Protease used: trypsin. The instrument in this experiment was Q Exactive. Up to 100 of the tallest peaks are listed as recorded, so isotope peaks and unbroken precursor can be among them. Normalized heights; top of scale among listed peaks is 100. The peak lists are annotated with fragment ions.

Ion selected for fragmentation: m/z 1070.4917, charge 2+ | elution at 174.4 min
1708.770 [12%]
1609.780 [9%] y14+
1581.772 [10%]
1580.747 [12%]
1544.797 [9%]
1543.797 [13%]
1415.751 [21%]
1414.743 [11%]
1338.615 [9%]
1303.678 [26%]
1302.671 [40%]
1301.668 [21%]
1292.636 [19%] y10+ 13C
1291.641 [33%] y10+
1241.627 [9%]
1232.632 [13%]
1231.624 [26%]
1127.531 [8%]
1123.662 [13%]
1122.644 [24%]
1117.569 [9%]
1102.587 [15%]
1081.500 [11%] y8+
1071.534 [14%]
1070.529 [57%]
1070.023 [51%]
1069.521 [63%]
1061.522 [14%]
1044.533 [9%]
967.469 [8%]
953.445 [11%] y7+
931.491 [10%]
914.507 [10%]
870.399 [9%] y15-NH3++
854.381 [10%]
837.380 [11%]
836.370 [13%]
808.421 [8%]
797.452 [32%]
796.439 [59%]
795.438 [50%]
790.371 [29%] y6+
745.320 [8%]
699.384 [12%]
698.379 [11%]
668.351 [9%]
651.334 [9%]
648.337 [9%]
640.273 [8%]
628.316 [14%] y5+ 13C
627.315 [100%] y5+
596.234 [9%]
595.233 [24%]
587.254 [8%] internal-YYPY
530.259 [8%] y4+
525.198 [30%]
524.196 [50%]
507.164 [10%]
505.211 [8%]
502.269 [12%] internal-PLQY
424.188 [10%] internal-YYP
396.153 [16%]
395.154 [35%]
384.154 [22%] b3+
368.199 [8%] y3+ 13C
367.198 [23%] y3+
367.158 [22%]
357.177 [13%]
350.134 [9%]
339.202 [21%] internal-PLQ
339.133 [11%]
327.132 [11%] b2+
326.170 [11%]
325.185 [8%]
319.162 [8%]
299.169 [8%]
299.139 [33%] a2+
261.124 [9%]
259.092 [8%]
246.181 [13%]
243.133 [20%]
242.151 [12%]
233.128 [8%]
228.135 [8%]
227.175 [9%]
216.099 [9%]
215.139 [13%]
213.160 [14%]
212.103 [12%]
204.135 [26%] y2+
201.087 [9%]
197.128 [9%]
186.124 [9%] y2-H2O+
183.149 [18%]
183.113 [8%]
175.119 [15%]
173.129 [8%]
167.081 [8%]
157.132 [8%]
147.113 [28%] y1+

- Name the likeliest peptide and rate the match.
  1) YYGFGGGFPLQYYPYYGK [0.99]

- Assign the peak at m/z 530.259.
  The peak at m/z 530.259 is assigned to y4+, which represents the last 4 residues (YYGK), charge 1+.